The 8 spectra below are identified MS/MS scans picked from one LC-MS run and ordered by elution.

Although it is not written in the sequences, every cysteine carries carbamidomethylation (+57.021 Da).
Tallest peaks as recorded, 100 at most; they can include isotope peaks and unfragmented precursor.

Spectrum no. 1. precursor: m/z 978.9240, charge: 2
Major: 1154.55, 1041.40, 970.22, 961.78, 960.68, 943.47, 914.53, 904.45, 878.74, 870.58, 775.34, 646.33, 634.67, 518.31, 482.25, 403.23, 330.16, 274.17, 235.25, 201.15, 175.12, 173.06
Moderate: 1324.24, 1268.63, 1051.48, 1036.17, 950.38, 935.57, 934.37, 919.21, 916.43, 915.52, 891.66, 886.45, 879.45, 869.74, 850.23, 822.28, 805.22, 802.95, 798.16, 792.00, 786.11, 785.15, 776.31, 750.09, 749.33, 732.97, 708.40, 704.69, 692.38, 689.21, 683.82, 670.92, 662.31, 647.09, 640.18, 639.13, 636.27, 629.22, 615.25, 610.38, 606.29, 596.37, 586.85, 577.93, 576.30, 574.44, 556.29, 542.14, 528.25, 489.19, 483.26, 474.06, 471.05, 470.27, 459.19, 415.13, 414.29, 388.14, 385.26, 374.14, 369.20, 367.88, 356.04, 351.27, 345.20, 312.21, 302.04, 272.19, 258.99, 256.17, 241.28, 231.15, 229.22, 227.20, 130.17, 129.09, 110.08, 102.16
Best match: AEEEDDNLHEEKDEVR 99%
Ion assignments: 1041.40 is y8 | 274.17 is y2 | 403.23 is y3 | 201.15 is b2 | 175.12 is y1 | 775.34 is y6 | 634.67 is y10²⁺ | 904.45 is y7 | 970.22 is p-H2O²⁺ | 878.74 is y14²⁺ | 646.33 is y5 | 943.47 is y15²⁺ | 1154.55 is y9 | 330.16 is b3 | 518.31 is y4 | 173.06 is a2 | 577.93 is y9²⁺ | 692.38 is y11²⁺ | 385.26 is y3-H2O | 110.08 is immonium H | 459.19 is b4 | 750.09 is y12²⁺ | 689.21 is b6 | 886.45 is y7-H2O | 256.17 is y2-H2O | 1268.63 is y10 | 776.31 is y6 13C | 312.21 is b3-H2O | 302.04 is a3

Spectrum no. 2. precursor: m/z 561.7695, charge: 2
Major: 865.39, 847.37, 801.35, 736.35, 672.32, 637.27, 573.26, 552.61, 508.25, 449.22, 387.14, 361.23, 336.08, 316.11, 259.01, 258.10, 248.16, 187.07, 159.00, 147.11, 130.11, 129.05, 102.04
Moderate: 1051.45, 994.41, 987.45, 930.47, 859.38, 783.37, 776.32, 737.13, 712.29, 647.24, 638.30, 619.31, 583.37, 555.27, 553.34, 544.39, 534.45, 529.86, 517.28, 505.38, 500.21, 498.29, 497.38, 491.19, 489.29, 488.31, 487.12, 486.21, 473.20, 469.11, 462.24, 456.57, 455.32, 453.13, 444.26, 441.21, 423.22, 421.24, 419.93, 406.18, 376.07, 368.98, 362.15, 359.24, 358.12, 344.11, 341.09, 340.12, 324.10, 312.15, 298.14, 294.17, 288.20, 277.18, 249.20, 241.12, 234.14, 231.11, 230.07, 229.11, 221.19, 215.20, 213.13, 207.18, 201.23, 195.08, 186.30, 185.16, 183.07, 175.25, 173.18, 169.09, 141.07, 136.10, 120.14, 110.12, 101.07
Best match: AGEEVEM(ox)ITK 99%
Ion assignments: 637.27 is y5 | 129.05 is b2 | 736.35 is y6 | 865.39 is y7 | 248.16 is y2 | 258.10 is b3 | 508.25 is y4 | 147.11 is y1 | 361.23 is y3 | 387.14 is b4 | 847.37 is y7-H2O or a8 | 230.07 is a3 | 619.31 is y5-H2O | 1051.45 is y9 | 362.15 is y3 13C | 994.41 is y8 | 101.07 is a2 | 638.30 is y5 13C | 486.21 is b5

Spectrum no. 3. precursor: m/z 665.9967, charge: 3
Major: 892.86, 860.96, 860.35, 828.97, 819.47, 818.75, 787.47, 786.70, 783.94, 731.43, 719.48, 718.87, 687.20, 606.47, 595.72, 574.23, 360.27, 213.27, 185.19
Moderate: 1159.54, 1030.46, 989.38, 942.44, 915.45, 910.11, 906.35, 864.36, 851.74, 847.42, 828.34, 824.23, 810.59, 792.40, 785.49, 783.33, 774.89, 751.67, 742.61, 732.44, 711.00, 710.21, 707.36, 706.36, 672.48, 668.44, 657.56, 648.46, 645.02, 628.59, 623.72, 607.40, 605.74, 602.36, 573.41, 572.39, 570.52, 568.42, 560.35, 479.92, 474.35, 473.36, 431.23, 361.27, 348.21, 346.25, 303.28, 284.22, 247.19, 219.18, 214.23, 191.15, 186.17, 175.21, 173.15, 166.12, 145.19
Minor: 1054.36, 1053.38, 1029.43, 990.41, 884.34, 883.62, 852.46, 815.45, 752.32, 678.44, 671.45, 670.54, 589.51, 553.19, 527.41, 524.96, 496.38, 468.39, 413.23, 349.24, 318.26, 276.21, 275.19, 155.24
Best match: LVM(ox)AEPEAHRDPLAM(ox)QR 99%
Ion assignments: 892.86 is y15²⁺ | 185.19 is a2 | 718.87 is y12²⁺ | 213.27 is b2 | 731.43 is y6 | 595.72 is y15³⁺ | 360.27 is b3 | 479.92 is y12³⁺ | 628.59 is y16³⁺ | 783.33 is y13²⁺ | 732.44 is y6 13C | 175.21 is y1 | 570.52 is y9²⁺ | 657.56 is b6 | 605.74 is y10²⁺ | 303.28 is y2 | 361.27 is b3 13C | 431.23 is b4 | 560.35 is b5 | 670.54 is y11²⁺

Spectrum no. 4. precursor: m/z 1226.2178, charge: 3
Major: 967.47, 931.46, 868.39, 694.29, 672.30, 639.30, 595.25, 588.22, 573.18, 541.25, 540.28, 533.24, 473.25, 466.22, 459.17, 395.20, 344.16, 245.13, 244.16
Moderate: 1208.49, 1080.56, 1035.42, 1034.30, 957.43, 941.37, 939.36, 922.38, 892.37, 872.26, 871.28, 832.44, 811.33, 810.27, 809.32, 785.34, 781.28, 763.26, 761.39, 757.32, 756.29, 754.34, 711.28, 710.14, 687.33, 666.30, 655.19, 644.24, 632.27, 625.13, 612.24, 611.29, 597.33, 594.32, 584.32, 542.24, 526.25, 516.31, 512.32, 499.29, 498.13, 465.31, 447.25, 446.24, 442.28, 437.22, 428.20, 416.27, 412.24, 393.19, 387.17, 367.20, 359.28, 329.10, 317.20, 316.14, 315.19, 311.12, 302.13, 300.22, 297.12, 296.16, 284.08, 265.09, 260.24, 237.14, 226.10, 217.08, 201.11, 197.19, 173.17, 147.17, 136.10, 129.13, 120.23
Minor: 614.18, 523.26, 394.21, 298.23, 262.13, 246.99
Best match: AETYFVALDDTGHVINSGYQTCAEYDTDPQAPK 90%
Ion assignments: 540.28 is y5 | 244.16 is y2 | 541.25 is y5 13C | 201.11 is b2 | 284.08 is b3-H2O | 315.19 is y3 | 754.34 is a7 | 302.13 is b3 | 136.10 is immonium Y | 226.10 is y2-H2O | 1208.49 is b11-H2O | 447.25 is b4-H2O | 147.17 is y1 | 756.29 is y7 | 594.32 is b5-H2O | 871.28 is y8 | 173.17 is a2 | 129.13 is y1-H2O | 120.23 is immonium F | 465.31 is b4 | 655.19 is y6 | 523.26 is y5-NH3

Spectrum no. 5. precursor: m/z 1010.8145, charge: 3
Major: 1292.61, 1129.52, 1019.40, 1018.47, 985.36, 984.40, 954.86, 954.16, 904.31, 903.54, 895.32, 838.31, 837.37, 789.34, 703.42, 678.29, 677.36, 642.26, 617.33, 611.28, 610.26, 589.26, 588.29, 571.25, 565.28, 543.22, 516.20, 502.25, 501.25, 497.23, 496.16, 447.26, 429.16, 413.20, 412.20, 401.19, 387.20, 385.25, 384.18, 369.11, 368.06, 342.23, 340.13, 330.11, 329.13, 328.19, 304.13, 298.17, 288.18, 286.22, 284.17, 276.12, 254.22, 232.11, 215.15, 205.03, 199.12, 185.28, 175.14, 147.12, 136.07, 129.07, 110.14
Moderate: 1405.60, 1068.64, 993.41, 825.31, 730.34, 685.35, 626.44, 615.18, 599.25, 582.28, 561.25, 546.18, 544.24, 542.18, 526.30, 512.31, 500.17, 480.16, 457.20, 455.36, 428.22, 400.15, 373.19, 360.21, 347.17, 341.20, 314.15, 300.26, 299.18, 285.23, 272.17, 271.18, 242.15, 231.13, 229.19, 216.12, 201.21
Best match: M(ox)GYQSTLVDITPSTDGLNHFNIYSQGR 99%
Ion assignments: 368.06 is b3 | 903.54 is y16²⁺ | 136.07 is immonium Y | 205.03 is b2 | 610.26 is y5 | 703.42 is y12²⁺ | 447.26 is y4 | 496.16 is b4 | 429.16 is y4-H2O | 1292.61 is b23²⁺ | 984.40 is y8 | 837.37 is y7 | 175.14 is y1 | 954.16 is y17²⁺ | 340.13 is a3 | 985.36 is y8 13C | 232.11 is y2 | 110.14 is immonium H | 360.21 is y3 | 1405.60 is y12 | 561.25 is y9²⁺ | 993.41 is b9-H2O

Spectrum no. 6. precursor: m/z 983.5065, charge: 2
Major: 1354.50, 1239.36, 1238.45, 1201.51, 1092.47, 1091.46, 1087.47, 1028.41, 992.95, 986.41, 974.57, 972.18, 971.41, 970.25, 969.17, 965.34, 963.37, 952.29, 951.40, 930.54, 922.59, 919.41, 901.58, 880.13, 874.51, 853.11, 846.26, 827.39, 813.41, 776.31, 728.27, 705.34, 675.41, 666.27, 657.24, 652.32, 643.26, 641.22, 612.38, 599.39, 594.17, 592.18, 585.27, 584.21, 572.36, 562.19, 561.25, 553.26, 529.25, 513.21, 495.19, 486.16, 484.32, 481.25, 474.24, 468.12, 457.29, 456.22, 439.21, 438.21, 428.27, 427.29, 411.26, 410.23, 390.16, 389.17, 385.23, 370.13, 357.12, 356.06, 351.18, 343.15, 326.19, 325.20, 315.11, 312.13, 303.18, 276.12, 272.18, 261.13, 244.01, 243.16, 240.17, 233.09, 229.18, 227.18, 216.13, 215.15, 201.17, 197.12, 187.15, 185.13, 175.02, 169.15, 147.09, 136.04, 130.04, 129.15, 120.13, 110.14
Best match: FIEIYVNTPLAICEQR 99%
Ion assignments: 986.41 is y8 | 974.57 is p-H2O²⁺ | 390.16 is b3 | 233.09 is a2 | 175.02 is y1 | 261.13 is b2 | 243.16 is b2-H2O | 776.31 is y6 | 1087.47 is y9 | 136.04 is immonium Y | 592.18 is y4 | 705.34 is y5 | 1201.51 is y10 | 666.27 is b5 | 303.18 is y2 | 963.37 is b8-NH3

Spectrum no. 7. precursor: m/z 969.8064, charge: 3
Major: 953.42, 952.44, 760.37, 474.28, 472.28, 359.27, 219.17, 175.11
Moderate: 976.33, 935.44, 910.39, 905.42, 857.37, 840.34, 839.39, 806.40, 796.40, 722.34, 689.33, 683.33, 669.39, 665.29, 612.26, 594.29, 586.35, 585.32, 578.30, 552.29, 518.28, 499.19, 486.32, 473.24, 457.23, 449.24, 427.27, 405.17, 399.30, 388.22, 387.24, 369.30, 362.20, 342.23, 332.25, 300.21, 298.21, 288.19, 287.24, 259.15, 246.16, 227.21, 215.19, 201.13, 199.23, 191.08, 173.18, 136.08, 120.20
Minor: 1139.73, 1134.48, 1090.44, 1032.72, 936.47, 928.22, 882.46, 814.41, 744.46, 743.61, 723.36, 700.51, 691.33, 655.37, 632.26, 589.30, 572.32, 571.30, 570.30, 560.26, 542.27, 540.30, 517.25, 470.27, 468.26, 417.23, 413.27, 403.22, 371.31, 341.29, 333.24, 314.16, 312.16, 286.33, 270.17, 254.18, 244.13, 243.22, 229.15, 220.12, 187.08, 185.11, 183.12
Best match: FAIIDAVNGDEYLSGLAECFHLPEAR 90%
Ion assignments: 472.28 is y4 | 175.11 is y1 | 219.17 is b2 | 332.25 is b3 | 473.24 is y4 13C | 136.08 is immonium Y | 246.16 is y2 | 585.32 is y5 | 427.27 is b4-H2O | 201.13 is b2-H2O | 722.34 is y6 | 560.26 is b5 | 229.15 is y2-NH3 | 314.16 is b3-H2O | 542.27 is b5-H2O

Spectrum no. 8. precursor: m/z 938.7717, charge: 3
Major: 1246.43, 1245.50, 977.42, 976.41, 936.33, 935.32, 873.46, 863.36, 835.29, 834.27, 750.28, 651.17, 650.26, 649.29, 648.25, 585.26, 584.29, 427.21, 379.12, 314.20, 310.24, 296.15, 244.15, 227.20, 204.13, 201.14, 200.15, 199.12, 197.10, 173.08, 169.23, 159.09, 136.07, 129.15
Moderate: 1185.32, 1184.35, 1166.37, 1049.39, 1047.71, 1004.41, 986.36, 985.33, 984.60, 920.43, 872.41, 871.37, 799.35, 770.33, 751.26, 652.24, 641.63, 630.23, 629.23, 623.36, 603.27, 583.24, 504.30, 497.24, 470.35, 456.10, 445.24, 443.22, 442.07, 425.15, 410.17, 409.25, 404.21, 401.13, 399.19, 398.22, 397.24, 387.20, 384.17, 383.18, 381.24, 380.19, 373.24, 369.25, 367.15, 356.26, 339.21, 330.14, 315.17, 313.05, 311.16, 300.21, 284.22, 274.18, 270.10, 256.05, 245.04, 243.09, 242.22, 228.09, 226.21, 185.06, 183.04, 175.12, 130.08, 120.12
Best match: EDGGDM(ox)ADTLYPVLSWLTWPM(ox)SIGK 90%
Ion assignments: 159.09 is immonium W | 648.25 is y6 | 136.07 is immonium Y | 649.29 is y6 13C | 129.15 is y1-H2O | 935.32 is y8 | 204.13 is y2 | 834.27 is y7 | 456.10 is b5-H2O | 404.21 is y4 | 1166.37 is b11-H2O | 387.20 is y4-NH3 | 1004.41 is y17²⁺ | 1184.35 is b11

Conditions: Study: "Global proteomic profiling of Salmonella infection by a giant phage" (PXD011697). The sample derives from Salmonella phage SPN3US. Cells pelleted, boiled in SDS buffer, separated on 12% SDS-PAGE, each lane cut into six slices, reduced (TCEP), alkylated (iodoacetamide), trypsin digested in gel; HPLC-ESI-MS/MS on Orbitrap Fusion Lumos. The sample: material: cells; medium: M9CA medium with glucose. The peptides come from proteins digested with trypsin. The instrument used was Orbitrap Fusion Lumos. Expect fragment mass errors of up to 0.5 m/z.